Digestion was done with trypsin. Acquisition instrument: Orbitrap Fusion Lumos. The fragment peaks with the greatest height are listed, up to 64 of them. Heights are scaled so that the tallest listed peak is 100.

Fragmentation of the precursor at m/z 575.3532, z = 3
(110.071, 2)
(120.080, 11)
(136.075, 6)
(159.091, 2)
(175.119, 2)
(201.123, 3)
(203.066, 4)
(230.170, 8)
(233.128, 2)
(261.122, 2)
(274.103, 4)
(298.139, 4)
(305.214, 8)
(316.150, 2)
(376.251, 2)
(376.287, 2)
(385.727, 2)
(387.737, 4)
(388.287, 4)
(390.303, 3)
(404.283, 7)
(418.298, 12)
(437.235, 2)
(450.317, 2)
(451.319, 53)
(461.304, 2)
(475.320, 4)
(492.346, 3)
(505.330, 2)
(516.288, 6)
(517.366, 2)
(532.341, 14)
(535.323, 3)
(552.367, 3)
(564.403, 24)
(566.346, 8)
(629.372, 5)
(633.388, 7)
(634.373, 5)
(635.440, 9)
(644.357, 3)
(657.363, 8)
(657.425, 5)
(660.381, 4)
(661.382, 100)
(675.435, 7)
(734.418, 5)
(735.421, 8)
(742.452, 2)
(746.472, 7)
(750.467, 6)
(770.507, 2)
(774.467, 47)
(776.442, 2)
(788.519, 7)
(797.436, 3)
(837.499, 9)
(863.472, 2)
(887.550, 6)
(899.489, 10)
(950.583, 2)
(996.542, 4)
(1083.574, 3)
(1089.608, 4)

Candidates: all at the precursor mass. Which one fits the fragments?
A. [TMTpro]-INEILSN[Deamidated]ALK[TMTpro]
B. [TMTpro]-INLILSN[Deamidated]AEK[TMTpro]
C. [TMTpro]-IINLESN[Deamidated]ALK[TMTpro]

A
Matched b and y fragment ions: 12 for A, 3 for B and 8 for C.

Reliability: confident, 99%
Peak assignments: {"201.123": "int. LS", "203.066": "int. SN[Deamidated]", "274.103": "int. SN[Deamidated]A", "298.139": "int. LSN[Deamidated]-H2O", "305.214": "intact tag", "316.150": "int. LSN[Deamidated]", "390.303": "a1", "418.298": "b1", "451.319": "y1", "532.341": "b2", "564.403": "y2", "633.388": "a3", "635.440": "y3", "644.357": "b3-NH3", "661.382": "b3", "746.472": "a4", "750.467": "y4", "774.467": "b4", "837.499": "y5", "887.550": "b5", "950.583": "y6", "1089.608": "b7"}